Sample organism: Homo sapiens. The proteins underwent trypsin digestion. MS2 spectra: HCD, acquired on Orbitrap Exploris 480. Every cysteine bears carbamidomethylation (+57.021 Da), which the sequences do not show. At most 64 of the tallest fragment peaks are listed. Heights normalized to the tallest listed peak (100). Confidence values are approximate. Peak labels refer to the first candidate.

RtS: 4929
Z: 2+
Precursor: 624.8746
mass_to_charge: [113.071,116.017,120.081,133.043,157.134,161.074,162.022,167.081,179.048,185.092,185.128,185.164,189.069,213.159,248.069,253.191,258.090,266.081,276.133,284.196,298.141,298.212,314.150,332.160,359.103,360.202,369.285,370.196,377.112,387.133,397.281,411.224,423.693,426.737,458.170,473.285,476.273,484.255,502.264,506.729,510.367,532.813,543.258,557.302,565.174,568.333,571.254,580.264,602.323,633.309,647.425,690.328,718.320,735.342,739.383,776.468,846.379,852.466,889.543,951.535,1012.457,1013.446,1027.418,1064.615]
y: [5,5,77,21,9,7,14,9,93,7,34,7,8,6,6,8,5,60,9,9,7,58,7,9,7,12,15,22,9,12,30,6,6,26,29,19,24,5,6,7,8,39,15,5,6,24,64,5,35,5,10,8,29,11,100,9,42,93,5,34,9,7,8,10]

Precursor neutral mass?
1247.735 Da, where the mass equals 2 times (m/z − 1.00728).

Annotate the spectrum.
a2 (157.134) | b2 (185.128) | LV-CO internal (185.164) | LV internal (213.159) | ALV internal (284.196) | b3 (298.212) | y4 (360.202) | a4 (369.285) | y7^2 (370.196) | b4 (397.281) | y8^2 (426.737) | y5 (473.285) | y9^2 (476.273) | b5 (510.367) | y10^2 (532.813) | y11^2 (568.333) | y6 (602.323) | b6 (647.425) | y7 (739.383) | b7 (776.468) | y8 (852.466) | b8 (889.543) | y9 (951.535) | y10 (1064.615)

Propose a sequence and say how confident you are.
LALVLHELGAGR
Certainty: 99%

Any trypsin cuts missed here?
None were missed.

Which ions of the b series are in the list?
b2, b3, b4, b5, b6, b7 and b8.

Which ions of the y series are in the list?
y4, y5, y6, y7, y8, y9, y10 and y11.